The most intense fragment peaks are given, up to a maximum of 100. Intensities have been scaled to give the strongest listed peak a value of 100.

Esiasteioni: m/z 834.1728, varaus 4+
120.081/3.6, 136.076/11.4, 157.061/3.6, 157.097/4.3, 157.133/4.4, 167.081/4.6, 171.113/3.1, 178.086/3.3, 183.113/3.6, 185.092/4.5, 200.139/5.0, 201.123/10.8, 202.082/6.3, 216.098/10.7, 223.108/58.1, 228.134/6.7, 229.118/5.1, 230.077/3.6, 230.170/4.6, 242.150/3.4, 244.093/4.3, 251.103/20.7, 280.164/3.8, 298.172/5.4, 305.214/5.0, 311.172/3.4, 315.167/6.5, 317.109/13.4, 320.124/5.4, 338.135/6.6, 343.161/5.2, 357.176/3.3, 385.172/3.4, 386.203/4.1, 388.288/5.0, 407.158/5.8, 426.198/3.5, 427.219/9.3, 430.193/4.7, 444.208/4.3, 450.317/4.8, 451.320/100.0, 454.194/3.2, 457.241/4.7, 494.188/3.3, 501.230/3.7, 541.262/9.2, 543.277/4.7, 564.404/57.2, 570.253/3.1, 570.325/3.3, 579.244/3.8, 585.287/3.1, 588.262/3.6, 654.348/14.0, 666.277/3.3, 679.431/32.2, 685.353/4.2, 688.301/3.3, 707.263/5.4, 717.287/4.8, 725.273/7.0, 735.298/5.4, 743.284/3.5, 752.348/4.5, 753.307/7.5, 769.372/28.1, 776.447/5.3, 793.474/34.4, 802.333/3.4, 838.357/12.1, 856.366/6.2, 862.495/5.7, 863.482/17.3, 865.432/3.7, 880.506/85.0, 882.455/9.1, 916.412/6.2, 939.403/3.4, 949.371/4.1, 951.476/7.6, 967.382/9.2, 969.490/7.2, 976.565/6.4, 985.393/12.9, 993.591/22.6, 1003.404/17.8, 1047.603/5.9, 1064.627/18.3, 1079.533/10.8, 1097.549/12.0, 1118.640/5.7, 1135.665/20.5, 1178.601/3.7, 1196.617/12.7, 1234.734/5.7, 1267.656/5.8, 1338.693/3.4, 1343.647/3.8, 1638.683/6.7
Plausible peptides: {"SYSSSSGSLM(ox)PSLENLDLSQVAAISNDLK(tmtpro)": "almost certain"}
Formula: C135[13C]7H234N34[15N]2O53S; Bond coverage: 14 of 28; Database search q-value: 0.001; Source protein: Neurofilament light polypeptide (Nefl, P19527); Species: Rattus norvegicus; Precursor neutral mass: 3332.662 Da
Fragment assignments: 451.320 = y1; 564.404 = y2; 679.431 = y3; 793.474 = y4; 880.506 = y5; 993.591 = y6; 1064.627 = y7; 1135.665 = y8; 1234.734 = y9; 251.103 = b2; 338.135 = b3; 743.284 = b8; 856.366 = b9; 1003.404 = b10; 776.447 = y4-NH3; 862.495 = y5-H2O; 863.482 = y5-NH3; 976.565 = y6-NH3; 1047.603 = y7-NH3; 1118.640 = y8-NH3; 320.124 = b3-H2O; 407.158 = b4-H2O; 494.188 = b5-H2O; 725.273 = b8-H2O; 838.357 = b9-H2O; 939.403 = b10-CH4SO; 985.393 = b10-H2O; 223.108 = a2; 157.097 = PS-CO internal; 167.081 = PS-H2O internal; 171.113 = VA internal; 183.113 = SL-H2O internal; 185.092 = PS internal; 200.139 = NL-CO internal; 201.123 = SL internal; 202.082 = SN internal; 216.098 = SQ internal; 228.134 = NL internal; 229.118 = LD internal; 230.077 = ND internal; 242.150 = VAA internal; 244.093 = EN internal; 315.167 = SQV internal; 317.109 = SND internal; 343.161 = NLD internal; 357.176 = LEN internal; 386.203 = SQVA internal; 427.219 = PSLE internal; 430.193 = ISND internal; 444.208 = SLEN internal; 541.262 = PSLEN internal; 654.348 = PSLENL internal; 136.076 = Imm-Y; 305.214 = intact tag

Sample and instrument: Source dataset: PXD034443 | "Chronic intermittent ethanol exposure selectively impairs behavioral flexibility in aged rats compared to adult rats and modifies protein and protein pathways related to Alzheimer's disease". Derived from Rattus norvegicus. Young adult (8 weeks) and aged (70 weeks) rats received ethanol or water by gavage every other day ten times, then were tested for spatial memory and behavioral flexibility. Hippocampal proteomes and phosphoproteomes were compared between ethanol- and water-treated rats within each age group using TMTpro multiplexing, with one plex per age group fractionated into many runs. Sample conditions: material: hippocampus; time: young adult (8 weeks old at start); tmt mix: ethanol gavage and water gavage rats; fraction: 22. Proteolysis: trypsin. Recorded on Q Exactive HF.